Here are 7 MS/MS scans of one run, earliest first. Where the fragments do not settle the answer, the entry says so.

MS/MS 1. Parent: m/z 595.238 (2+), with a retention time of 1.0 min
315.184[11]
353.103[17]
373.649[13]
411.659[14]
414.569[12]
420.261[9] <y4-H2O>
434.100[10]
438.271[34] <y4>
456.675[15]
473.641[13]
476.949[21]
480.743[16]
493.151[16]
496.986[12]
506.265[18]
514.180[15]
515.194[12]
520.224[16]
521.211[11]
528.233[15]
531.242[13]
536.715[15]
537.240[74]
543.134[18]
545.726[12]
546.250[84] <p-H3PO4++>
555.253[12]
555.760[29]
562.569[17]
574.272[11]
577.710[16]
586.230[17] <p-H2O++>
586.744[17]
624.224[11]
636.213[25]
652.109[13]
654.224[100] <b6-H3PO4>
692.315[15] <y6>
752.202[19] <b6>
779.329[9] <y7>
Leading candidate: S(+79.97)RSSSS(+79.97)PPPK - very weak, 35%; else SRS(+79.97)SSS(+79.97)PPPK - very weak, 20%; else SRSS(+79.97)SS(+79.97)PPPK - very weak, 5%; else S(+79.97)RSS(+79.97)SSPPPK - very weak, 5%
Localization is not certain.

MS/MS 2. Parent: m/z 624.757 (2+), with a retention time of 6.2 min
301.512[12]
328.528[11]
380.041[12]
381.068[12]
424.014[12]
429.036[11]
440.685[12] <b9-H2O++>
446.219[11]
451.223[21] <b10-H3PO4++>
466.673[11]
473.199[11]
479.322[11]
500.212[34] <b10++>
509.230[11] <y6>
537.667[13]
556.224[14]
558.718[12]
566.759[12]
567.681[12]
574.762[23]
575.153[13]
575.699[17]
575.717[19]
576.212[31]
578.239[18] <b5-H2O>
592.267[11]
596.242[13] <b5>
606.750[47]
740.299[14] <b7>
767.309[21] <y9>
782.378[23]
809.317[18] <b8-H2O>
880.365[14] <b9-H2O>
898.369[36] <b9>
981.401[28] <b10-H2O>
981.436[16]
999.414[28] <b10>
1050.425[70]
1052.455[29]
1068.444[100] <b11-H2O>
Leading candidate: KS(+79.97)SVNGSSATSSG - weak, 45%; else KSS(+79.97)VNGSSATSSG - weak, 40%
Localization is not certain.
Organism: Homo sapiens

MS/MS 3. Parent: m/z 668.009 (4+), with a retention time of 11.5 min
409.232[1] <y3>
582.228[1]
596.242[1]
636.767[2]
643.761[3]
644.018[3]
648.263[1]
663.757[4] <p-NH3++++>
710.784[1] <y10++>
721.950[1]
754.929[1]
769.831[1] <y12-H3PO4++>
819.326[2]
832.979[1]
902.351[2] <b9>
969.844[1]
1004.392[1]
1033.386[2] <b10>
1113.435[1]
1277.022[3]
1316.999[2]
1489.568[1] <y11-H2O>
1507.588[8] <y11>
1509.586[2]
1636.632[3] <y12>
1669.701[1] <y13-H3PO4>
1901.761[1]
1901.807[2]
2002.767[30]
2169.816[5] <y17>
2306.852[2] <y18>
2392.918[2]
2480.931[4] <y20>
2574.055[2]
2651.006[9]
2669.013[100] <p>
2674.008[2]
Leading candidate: STSSHGTDEMESSSY(+79.97)RDRS(+79.97)PHR - very weak, 35%; else STSSHGTDEMESS(+79.97)SYRDRS(+79.97)PHR - very weak, 15%; else STSSHGTDEMESSS(+79.97)YRDRS(+79.97)PHR - very weak, 15%; else STSSHGTDEMESS(+79.97)SY(+79.97)RDRSPHR - very weak, 10%
Localization is not certain.

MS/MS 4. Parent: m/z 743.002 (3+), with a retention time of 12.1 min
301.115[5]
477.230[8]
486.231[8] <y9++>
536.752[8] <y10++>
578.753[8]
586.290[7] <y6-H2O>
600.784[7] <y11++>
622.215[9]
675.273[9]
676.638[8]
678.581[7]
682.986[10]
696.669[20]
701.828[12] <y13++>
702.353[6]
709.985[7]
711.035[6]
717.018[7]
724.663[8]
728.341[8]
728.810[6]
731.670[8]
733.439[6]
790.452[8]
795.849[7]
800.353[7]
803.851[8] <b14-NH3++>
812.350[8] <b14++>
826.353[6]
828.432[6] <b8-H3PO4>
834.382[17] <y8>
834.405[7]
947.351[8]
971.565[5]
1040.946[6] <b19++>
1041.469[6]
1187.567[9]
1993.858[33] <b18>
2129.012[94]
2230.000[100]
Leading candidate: LTRTS(+79.97)GETTQTHTEPTGDSK - weak, 45%; else LTRT(+79.97)SGETTQTHTEPTGDSK - very weak, 20%; else LT(+79.97)RTSGETTQTHTEPTGDSK - very weak, 20%
Localization is not certain.
Organism: Homo sapiens

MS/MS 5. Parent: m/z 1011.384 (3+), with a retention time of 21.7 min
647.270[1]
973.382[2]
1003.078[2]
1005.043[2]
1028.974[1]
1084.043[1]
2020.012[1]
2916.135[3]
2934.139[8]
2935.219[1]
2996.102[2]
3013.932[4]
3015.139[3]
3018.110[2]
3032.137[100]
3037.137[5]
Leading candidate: unknown

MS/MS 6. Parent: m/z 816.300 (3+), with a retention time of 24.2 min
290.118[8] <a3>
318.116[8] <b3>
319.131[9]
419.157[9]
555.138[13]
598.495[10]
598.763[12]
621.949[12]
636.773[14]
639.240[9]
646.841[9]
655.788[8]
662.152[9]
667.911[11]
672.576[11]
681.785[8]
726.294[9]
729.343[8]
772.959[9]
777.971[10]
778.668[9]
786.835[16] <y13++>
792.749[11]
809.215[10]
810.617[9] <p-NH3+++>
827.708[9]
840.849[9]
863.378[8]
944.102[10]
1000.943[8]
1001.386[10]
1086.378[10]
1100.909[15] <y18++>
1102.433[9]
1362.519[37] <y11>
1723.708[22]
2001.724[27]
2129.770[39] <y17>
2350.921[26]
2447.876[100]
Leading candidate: DMAEC(+57.02)ST(+79.97)PLPEDC(+57.02)SPTHS(+79.97)PR - very weak, 20%; else DMAEC(+57.02)S(+79.97)TPLPEDC(+57.02)SPTHS(+79.97)PR - very weak, 15%; else DMAEC(+57.02)ST(+79.97)PLPEDC(+57.02)S(+79.97)PTHSPR - very weak, 10%; else DMAEC(+57.02)S(+79.97)TPLPEDC(+57.02)S(+79.97)PTHSPR - very weak, 10%
Localization is not certain.

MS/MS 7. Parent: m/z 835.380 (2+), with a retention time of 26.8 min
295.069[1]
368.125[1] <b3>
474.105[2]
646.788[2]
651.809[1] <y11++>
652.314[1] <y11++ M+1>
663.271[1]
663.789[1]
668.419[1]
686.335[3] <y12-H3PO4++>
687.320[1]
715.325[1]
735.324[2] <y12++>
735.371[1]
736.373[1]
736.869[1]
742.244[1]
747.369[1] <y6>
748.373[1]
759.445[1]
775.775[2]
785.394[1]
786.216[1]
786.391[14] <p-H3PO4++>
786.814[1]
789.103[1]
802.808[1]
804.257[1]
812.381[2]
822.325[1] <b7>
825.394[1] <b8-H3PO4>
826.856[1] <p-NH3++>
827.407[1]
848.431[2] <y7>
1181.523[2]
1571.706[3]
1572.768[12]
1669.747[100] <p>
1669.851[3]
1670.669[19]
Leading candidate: TVS(+79.97)PDEITTRPMDK - strong, 90%
Share of listed intensity explained: 65%
Backbone bonds with an ion: 4 of 13
Organism: Homo sapiens
Residues whose order the peaks leave open: T1-V2, P4-I7, T9-K14

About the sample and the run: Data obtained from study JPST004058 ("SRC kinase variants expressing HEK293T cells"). The sample is from Homo sapiens. Conditions of this sample: strain: HEK293T; material: cell lysate; extract: TiO2 phosphopeptide enrichment. Cleavage enzyme: trypsin.